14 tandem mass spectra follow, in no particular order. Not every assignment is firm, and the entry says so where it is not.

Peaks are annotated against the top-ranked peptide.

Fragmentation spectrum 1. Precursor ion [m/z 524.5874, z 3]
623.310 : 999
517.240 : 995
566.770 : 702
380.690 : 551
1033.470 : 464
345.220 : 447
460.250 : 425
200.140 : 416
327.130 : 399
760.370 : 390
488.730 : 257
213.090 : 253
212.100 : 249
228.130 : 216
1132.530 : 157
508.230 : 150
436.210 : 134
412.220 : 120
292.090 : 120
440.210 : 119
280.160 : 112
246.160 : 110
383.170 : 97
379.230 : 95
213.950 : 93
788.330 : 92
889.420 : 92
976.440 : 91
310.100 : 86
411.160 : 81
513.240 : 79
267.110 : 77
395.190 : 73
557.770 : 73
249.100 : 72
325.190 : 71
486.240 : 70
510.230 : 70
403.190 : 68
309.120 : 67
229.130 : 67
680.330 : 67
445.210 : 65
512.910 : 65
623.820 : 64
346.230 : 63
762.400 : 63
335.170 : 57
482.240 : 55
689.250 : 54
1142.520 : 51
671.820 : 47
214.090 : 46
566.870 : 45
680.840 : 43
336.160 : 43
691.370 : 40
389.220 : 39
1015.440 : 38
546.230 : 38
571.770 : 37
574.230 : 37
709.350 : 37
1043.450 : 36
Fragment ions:
623.310 → y5
517.240 → y9 2+
566.770 → y10 2+
380.690 → y6 2+
1033.470 → y9
345.220 → y3
460.250 → y4
327.130 → b3
760.370 → y6
488.730 → y8 2+
213.090 → b2
212.100 → internal PN
1132.530 → y10
508.230 → y9-H2O 2+
436.210 → y7-H2O 2+
412.220 → a4
440.210 → b4
246.160 → y2
889.420 → y7
976.440 → y8
310.100 → b3-NH3
411.160 → internal GSEH
267.110 → internal EH
557.770 → y10-H2O 2+
486.240 → y13 3+
309.120 → b3-H2O
229.130 → y2-NH3
680.330 → y12 2+
445.210 → y7 2+
671.820 → y12-NH3 2+
1015.440 → y9-H2O
Candidates, best first:
- DPNIVGSEHYDVAR - very high, 99%
Mass error: +1.8 ppm; Bonds covered: 12 of 13; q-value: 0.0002

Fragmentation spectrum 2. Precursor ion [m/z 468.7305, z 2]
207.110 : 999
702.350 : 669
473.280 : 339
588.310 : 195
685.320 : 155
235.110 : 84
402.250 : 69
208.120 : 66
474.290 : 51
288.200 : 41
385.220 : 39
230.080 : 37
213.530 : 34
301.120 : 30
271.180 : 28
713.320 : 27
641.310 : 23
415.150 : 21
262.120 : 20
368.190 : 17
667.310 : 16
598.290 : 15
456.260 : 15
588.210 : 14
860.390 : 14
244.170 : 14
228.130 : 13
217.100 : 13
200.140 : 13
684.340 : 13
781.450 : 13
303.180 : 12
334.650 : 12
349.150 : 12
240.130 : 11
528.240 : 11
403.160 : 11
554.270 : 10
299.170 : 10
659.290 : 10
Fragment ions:
207.110 → a2
702.350 → y6
473.280 → y4
588.310 → y5
685.320 → y6-NH3
235.110 → b2
402.250 → y3
288.200 → y2
385.220 → y3-NH3
271.180 → y2-NH3
262.120 → internal FN
456.260 → y4-NH3
217.100 → b2-H2O
684.340 → y6-H2O
349.150 → b3
299.170 → internal ANL
Candidates, best first:
- SFNDANLR - very high, 99%
Mass error: +0.4 ppm; Bonds covered: 5 of 7; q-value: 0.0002; Taxon: Rattus norvegicus

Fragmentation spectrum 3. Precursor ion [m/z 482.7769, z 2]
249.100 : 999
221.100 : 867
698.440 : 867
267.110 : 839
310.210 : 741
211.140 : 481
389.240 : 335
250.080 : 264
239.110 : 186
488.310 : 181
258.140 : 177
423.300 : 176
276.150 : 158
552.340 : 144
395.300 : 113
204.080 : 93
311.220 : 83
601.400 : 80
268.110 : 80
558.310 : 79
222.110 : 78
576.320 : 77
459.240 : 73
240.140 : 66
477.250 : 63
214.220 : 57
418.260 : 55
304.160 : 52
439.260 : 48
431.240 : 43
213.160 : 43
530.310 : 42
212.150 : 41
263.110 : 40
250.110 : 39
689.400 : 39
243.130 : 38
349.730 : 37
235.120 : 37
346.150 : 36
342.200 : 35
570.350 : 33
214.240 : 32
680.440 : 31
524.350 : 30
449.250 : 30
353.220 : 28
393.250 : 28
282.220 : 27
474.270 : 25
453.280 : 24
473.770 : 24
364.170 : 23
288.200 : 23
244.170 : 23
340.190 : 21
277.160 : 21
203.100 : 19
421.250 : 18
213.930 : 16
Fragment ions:
249.100 → b2-H2O
698.440 → y6
267.110 → b2
389.240 → y3
239.110 → a2
488.310 → y4
258.140 → y2-H2O
423.300 → internal PLVI
276.150 → y2
552.340 → internal PLVIE
601.400 → y5
558.310 → b5-H2O
576.320 → b5
459.240 → b4-H2O
477.250 → b4
418.260 → y7 2+
213.160 → internal LV
689.400 → b6
349.730 → y6 2+
235.120 → internal HP
346.150 → b3-H2O
680.440 → y6-H2O
449.250 → a4
474.270 → parent-NH3 2+
473.770 → parent-H2O 2+
Candidates, best first:
- EHPLVIEK - very high, 99%
Mass error: +0.3 ppm; Bonds covered: 6 of 7; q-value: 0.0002; Taxon: Rattus norvegicus

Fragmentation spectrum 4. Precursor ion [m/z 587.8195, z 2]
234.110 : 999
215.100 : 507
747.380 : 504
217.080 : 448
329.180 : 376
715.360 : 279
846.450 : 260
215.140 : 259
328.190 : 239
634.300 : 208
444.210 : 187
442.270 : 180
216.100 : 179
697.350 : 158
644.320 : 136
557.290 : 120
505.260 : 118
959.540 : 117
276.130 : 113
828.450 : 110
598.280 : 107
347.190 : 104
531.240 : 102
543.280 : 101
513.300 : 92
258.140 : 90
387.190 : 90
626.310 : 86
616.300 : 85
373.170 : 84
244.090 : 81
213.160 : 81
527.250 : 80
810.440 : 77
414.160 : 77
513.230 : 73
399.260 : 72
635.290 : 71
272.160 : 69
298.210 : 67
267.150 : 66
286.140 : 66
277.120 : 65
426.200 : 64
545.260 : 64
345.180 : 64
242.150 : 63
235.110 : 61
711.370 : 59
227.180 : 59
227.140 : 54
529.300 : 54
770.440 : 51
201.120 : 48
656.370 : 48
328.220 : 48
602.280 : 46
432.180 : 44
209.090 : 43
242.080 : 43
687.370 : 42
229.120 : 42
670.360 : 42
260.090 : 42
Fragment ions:
234.110 → y2
215.100 → internal VD
217.080 → y2-NH3
329.180 → y3-H2O
715.360 → b8
215.140 → internal LT
442.270 → y4-H2O
216.100 → y2-H2O
697.350 → b8-H2O
644.320 → b7
828.450 → b9
347.190 → y3
531.240 → b6
513.300 → y5-H2O
387.190 → b4
626.310 → b7-H2O
373.170 → internal AVDS
810.440 → b9-H2O
513.230 → b6-H2O
399.260 → internal ALLT
272.160 → b3
298.210 → internal IAL
286.140 → internal AVD
242.150 → internal GIA
770.440 → y8-H2O
328.220 → internal LLT
687.370 → a8
Candidates, best first:
- TAVDSGIALLTN - very high, 98%
Mass error: +0.3 ppm; Bonds covered: 7 of 11; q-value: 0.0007; Taxon: Rattus norvegicus

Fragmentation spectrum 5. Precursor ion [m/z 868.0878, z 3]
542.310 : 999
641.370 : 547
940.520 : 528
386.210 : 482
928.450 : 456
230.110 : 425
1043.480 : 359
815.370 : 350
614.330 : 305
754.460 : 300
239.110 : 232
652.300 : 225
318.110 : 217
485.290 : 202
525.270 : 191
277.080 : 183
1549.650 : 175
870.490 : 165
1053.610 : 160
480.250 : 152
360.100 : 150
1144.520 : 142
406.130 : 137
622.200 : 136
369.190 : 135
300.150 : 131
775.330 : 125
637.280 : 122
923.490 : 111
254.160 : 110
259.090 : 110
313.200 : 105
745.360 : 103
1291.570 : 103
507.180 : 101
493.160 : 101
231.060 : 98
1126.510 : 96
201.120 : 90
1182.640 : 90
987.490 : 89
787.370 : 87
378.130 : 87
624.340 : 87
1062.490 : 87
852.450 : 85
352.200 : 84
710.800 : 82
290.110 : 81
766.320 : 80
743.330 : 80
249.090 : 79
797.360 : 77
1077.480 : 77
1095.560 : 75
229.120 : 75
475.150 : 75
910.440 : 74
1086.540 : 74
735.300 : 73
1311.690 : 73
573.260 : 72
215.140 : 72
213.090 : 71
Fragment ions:
542.310 → y5
641.370 → y6
940.520 → y9
386.210 → y3
928.450 → b8
230.110 → y2
1043.480 → b9
815.370 → b7
754.460 → y7
239.110 → b2
652.300 → b6
485.290 → y4
525.270 → y5-NH3
1549.650 → b13
1053.610 → y10
480.250 → b4
1144.520 → b10
406.130 → internal M[Oxidation]EE
369.190 → y3-NH3
775.330 → b13 2+
637.280 → b11-H2O 2+
923.490 → y9-NH3
254.160 → internal RP
259.090 → internal EE
313.200 → internal GVR
1291.570 → b11
493.160 → internal DTM[Oxidation]E
1126.510 → b10-H2O
1182.640 → y11
787.370 → a7
378.130 → internal TM[Oxidation]E
624.340 → y6-NH3
852.450 → y8-NH3
352.200 → b3
710.800 → b12 2+
766.320 → b13-H2O 2+
249.090 → internal TM[Oxidation]
797.360 → b7-H2O
229.120 → internal ID
910.440 → b8-H2O
1311.690 → y12
215.140 → internal TI
213.090 → y2-NH3
Candidates, best first:
- HTIQGDYIDTM[Oxidation]EEIADLVGVRPN - very high, 99%
Mass error: +1.3 ppm; Bonds covered: 18 of 22; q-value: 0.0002; Taxon: Rattus norvegicus

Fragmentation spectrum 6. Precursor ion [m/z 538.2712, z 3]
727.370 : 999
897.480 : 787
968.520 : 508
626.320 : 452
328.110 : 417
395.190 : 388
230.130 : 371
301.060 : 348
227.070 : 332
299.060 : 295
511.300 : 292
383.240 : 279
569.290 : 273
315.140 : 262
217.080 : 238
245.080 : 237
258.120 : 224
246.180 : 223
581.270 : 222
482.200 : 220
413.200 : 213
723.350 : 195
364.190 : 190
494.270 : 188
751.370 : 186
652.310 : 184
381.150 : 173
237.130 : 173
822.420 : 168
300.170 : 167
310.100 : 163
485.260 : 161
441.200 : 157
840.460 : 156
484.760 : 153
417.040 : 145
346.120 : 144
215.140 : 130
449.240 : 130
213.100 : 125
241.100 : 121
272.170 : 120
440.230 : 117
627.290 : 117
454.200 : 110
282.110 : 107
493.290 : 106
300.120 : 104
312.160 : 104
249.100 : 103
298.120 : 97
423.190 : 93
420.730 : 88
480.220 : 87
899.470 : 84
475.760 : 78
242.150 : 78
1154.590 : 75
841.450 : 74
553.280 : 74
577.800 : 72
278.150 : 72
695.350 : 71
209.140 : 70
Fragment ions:
727.370 → y6
897.480 → y8
968.520 → y9
626.320 → y5
328.110 → b3-H2O
227.070 → b2-H2O
511.300 → y4
383.240 → y3
569.290 → y10-NH3 2+
217.080 → a2
245.080 → b2
246.180 → y2
482.200 → internal TDQH
364.190 → y6 2+
494.270 → y4-NH3
381.150 → internal DQH
300.170 → internal LW
485.260 → y9 2+ M+1
441.200 → b4-H2O
840.460 → y7
484.760 → y9 2+
346.120 → b3
215.140 → internal TL
449.240 → y8 2+
440.230 → y8-H2O 2+
493.290 → y4-H2O
420.730 → y7 2+
480.220 → internal DQHV
475.760 → y9-H2O 2+
242.150 → internal AGL
1154.590 → y10
577.800 → y10 2+
Candidates, best first:
- EDTLWAGLTDQHVK - very high, 99%
Mass error: +1.5 ppm; Bonds covered: 11 of 13; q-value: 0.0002; Taxon: Rattus norvegicus

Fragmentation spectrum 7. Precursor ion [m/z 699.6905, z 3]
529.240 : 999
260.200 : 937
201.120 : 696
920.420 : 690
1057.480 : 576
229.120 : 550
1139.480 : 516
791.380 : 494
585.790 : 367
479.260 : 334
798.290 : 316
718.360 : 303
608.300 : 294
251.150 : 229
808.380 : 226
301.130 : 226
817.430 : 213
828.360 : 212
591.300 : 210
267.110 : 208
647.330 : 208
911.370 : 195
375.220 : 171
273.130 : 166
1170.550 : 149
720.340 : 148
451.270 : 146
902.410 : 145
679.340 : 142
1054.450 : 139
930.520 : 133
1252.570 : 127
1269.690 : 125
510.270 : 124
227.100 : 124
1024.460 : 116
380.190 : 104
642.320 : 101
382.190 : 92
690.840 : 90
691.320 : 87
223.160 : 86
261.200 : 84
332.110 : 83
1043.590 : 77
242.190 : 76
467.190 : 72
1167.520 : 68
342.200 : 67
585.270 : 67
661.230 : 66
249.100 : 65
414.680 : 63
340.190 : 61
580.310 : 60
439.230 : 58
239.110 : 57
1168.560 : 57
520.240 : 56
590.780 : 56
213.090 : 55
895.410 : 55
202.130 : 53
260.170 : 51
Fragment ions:
718.360 → y6
301.130 → b2
817.430 → y7
828.360 → b7
647.330 → y5
273.130 → a2
1054.450 → b9
930.520 → y8
1269.690 → y11
510.270 → y4
382.190 → b3-H2O
1043.590 → y9
1167.520 → b10
585.270 → b5
414.680 → b7 2+
439.230 → y3
Candidates, best first:
- HYVGQNEPELLVAHAYTR - very high, 99%
Mass error: +2.7 ppm; Bonds covered: 10 of 17; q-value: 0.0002; Taxon: Rattus norvegicus

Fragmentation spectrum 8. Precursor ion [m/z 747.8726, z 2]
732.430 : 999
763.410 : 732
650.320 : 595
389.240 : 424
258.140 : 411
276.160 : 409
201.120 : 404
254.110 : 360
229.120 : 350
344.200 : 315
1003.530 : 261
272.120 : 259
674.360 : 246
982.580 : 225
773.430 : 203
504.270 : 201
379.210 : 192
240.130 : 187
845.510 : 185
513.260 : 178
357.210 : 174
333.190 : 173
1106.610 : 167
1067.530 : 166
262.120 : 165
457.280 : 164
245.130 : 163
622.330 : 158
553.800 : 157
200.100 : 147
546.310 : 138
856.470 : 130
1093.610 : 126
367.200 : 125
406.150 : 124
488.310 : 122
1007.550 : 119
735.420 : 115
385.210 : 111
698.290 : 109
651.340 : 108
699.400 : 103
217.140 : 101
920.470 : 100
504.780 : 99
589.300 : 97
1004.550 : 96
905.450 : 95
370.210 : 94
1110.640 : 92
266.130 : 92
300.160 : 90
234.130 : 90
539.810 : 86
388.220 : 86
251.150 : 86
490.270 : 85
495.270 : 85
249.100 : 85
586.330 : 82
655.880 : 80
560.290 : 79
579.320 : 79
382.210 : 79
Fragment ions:
201.120 → a2
229.120 → b2
674.360 → y6
773.430 → y7
1067.530 → y9
245.130 → y2-NH3
546.310 → y5
856.470 → y8-CH4SO
920.470 → y8
589.300 → y10-H2O 2+
300.160 → b3
Candidates, best first:
- DLAQFM[Oxidation]VQNGLSR - high, 90%
Mass error: +0.7 ppm; Bonds covered: 7 of 12; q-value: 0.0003; Taxon: Rattus norvegicus

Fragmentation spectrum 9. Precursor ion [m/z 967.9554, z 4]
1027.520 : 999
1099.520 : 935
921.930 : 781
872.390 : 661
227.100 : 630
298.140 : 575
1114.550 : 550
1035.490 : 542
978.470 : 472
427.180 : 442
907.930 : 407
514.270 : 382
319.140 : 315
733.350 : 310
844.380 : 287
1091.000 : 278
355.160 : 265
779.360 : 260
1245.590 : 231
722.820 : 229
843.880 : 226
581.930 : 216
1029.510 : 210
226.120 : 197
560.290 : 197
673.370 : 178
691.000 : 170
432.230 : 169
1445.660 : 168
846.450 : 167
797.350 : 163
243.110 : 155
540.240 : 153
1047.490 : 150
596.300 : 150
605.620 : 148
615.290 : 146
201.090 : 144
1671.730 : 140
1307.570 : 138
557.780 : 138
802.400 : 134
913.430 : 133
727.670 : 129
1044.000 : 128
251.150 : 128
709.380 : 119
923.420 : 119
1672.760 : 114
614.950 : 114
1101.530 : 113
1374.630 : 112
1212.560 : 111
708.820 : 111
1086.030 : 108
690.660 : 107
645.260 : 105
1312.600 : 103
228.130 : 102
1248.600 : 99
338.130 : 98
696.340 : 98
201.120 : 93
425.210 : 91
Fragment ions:
1027.520 → y8
1099.520 → b19 2+
921.930 → b16 2+
872.390 → b15 2+
298.140 → internal PEA
1114.550 → y9
1035.490 → b18 2+
978.470 → b17 2+
427.180 → internal PEAE
514.270 → y8 2+
319.140 → y2
733.350 → b19 3+
844.380 → b14 2+ M+1
1091.000 → b19-NH3 2+
355.160 → internal QPE
779.360 → b13 2+
1245.590 → y10
722.820 → b12 2+
843.880 → b14 2+
581.930 → b15 3+
226.120 → internal QP
560.290 → y4
673.370 → y5
691.000 → b18 3+ M+1
432.230 → y3
1445.660 → y12
797.350 → b7
243.110 → internal NQ
540.240 → b5
1047.490 → b9
596.300 → internal PQELQ
615.290 → b16 3+ M+1
1307.570 → b11
557.780 → y9 2+
802.400 → y6
913.430 → y7-NH3
251.150 → internal HI
614.950 → b16 3+
1374.630 → y11
1212.560 → b21 2+
690.660 → b18 3+
1312.600 → b23 2+
425.210 → b4
Candidates, best first:
- STVHDQEHIMEHLEGVINQPEAEMSPQELQLHY - very high, 99%
Mass error: +2.4 ppm; Bonds covered: 23 of 32; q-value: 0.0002; Taxon: Rattus norvegicus

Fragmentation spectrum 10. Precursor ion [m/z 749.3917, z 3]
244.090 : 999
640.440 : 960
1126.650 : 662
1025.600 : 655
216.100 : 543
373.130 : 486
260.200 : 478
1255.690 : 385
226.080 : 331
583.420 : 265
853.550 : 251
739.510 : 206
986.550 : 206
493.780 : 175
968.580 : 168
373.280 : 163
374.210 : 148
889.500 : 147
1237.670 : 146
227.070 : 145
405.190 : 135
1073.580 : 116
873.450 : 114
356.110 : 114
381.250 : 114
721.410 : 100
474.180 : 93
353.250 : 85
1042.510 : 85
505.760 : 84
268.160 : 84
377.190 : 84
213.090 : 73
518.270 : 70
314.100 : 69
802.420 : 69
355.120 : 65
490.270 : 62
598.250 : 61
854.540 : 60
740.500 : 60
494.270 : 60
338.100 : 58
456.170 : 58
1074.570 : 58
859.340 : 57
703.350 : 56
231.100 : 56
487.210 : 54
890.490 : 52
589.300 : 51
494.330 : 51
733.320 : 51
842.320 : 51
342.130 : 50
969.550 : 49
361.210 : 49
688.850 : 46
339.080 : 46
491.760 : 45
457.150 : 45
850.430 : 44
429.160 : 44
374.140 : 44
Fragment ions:
986.550 → y9
493.780 → y9 2+
374.210 → y3
889.500 → y8
405.190 → b4
1073.580 → y10
873.450 → b9
721.410 → y6
505.760 → b10 2+
377.190 → a4
518.270 → b5
802.420 → b8
703.350 → b7
589.300 → b6
361.210 → y6 2+
Candidates, best first:
- LN[Ammonia-loss]GHLANVAHYSPPAPHLQAR - very low, 35%

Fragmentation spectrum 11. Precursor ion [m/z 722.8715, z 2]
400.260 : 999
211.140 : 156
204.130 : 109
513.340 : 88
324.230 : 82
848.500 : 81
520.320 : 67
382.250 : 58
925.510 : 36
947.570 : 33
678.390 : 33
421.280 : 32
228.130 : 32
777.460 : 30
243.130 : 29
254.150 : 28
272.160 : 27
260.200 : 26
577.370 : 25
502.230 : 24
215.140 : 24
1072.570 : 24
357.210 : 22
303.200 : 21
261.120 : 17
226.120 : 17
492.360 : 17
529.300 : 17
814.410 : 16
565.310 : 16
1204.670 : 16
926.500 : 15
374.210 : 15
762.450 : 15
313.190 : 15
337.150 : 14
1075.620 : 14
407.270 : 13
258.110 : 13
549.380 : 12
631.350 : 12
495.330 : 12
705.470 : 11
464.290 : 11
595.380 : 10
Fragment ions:
520.320 → y4
925.510 → y7
260.200 → y2
502.230 → b4-H2O
762.450 → y6
631.350 → y5-H2O
Candidates, best first:
- EDKFYLEPYLK - high, 85%
Mass error: -0.1 ppm; Bonds covered: 4 of 10; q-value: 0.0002

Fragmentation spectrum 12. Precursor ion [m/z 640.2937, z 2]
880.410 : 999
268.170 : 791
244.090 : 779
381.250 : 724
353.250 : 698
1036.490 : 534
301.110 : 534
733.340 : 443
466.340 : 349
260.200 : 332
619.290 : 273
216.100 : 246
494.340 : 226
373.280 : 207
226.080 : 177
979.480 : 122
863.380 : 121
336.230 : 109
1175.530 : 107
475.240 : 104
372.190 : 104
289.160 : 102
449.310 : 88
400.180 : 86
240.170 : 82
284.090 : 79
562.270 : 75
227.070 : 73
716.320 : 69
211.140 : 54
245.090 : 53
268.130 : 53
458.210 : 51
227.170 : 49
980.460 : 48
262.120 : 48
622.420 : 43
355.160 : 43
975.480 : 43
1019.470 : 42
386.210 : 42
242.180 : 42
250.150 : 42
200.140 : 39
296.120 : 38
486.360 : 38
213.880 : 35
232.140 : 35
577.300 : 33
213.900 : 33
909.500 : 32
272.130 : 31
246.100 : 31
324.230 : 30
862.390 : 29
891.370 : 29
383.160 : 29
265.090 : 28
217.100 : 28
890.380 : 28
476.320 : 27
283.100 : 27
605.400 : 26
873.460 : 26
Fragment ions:
880.410 → y8
244.090 → b2
1036.490 → y10
301.110 → b3
733.340 → y7
619.290 → y6
216.100 → a2
226.080 → b2-H2O
979.480 → y9
863.380 → y8-NH3
475.240 → y4
289.160 → y3
400.180 → b4
284.090 → b3-NH3
562.270 → y5
227.070 → b2-NH3
716.320 → y7-NH3
458.210 → y4-NH3
1019.470 → y10-NH3
232.140 → y2
272.130 → y3-NH3
862.390 → y8-H2O
383.160 → b4-NH3
283.100 → b3-H2O
Candidates, best first:
- NEGVFNGSWGGR - very high, 99%
Mass error: -1.0 ppm; Bonds covered: 9 of 11; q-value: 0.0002; Taxon: Rattus norvegicus

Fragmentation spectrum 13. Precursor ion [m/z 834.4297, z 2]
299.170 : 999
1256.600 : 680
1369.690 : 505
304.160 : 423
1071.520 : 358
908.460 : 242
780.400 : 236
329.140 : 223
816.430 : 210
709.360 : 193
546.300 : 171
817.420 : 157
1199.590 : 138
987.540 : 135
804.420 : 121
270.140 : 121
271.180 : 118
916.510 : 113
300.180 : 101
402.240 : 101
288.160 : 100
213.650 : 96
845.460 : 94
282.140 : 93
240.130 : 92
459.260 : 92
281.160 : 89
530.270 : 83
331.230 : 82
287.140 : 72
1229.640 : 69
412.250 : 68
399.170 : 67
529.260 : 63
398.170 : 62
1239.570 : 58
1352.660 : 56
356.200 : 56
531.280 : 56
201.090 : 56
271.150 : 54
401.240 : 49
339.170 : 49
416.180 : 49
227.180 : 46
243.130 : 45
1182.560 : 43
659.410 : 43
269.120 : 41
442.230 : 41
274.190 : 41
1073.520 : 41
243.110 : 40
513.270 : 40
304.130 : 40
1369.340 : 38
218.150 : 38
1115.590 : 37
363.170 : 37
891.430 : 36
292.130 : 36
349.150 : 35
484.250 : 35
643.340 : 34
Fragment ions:
299.170 → b3
1256.600 → y11
1369.690 → y12
1071.520 → y9
908.460 → y8
780.400 → y7
709.360 → y6
546.300 → y5
1199.590 → y10
271.180 → a3
402.240 → y3
282.140 → b3-NH3
459.260 → y4
281.160 → b3-H2O
412.250 → b4
1239.570 → y11-NH3
1352.660 → y12-NH3
1182.560 → y10-NH3
274.190 → y2
891.430 → y8-NH3
292.130 → internal QY
349.150 → internal GQY
Candidates, best first:
- NAILGQYQAYSGQVR - very high, 99%
Mass error: +1.3 ppm; Bonds covered: 11 of 14; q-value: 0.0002; Taxon: Rattus norvegicus

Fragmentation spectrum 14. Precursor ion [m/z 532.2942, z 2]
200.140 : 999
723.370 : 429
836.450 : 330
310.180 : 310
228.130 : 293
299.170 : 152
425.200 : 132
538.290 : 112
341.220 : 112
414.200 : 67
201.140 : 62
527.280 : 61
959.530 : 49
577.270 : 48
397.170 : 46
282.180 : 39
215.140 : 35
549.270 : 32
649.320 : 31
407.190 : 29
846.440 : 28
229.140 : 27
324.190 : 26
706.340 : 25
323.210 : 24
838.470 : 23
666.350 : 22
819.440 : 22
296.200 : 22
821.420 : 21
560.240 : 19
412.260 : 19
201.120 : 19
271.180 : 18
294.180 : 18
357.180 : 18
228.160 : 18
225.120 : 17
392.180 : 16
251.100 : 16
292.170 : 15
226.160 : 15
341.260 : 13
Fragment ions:
200.140 → a2
723.370 → y6
836.450 → y7
310.180 → y2
228.130 → b2
299.170 → internal IGQ
425.200 → y3
538.290 → y4
341.220 → b3
414.200 → internal GQLD
649.320 → y5-NH3
407.190 → y3-H2O
324.190 → b3-NH3
706.340 → y6-NH3
323.210 → b3-H2O
666.350 → y5
819.440 → y7-NH3
412.260 → internal LIGQ
357.180 → internal QLD
392.180 → internal LDY
Candidates, best first:
- NLIGQLDYK - very high, 99%
Mass error: +2.7 ppm; Bonds covered: 6 of 8; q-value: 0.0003; Taxon: Rattus norvegicus

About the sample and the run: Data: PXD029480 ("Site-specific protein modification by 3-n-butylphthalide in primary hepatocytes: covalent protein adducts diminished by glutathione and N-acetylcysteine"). Taxonomy: Rattus norvegicus. Digestion: trypsin. Instrument: Q Exactive HF-X.